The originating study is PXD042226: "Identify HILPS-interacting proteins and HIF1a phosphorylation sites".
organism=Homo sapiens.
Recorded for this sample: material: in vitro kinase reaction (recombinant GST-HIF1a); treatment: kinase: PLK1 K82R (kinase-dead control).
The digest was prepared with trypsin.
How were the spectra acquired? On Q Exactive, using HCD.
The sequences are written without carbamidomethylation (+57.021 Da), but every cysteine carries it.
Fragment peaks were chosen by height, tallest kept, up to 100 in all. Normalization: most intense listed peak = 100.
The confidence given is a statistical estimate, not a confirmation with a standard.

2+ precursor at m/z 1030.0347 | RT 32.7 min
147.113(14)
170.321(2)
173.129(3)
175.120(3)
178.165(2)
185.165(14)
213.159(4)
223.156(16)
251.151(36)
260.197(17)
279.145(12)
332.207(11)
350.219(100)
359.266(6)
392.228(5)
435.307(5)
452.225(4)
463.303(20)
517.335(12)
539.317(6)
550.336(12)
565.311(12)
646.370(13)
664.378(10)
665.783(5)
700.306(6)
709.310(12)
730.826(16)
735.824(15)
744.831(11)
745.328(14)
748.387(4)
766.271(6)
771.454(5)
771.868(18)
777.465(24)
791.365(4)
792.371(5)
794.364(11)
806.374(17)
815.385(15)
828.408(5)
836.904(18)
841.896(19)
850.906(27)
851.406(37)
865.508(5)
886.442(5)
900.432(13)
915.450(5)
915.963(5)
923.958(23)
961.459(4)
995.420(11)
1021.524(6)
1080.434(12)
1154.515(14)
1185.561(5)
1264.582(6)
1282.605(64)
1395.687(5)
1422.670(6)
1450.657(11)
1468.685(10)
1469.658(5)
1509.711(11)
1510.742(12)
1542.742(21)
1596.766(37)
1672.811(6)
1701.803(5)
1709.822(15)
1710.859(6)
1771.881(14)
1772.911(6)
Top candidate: VIHLSNLPHSGYSDSAVLK, carrying a sodium ion in place of a proton (+21.982 Da) at an undetermined site
Estimated probability: 0.90
Taxon: Homo sapiens
Assignments: 147.11 [y1], 260.20 [y2], 359.27 [y3], 517.34 [y5], 961.46 [y9], 1185.56 [y11], 1282.61 [y12], 1395.69 [y13], 1596.77 [y15], 923.96 [y17++], 213.16 [b2], 350.22 [b3], 463.30 [b4], 550.34 [b5], 664.38 [b6], 777.47 [b7], 1542.74 [b14], 771.87 [b14++], 815.39 [b15++], 850.91 [b16++], 900.43 [b17++], 1264.58 [y12-H2O], 915.45 [y17-NH3++], 332.21 [b3-H2O], 646.37 [b6-H2O], 806.37 [b15-H2O++], 841.90 [b16-H2O++], 185.17 [a2], 435.31 [a4], 1021.52 [parent-NH3++], 223.16 [int(IH-CO)], 251.15 [int(IH)], 452.23 [int(HLSN)], 851.41 [b16++ M+1]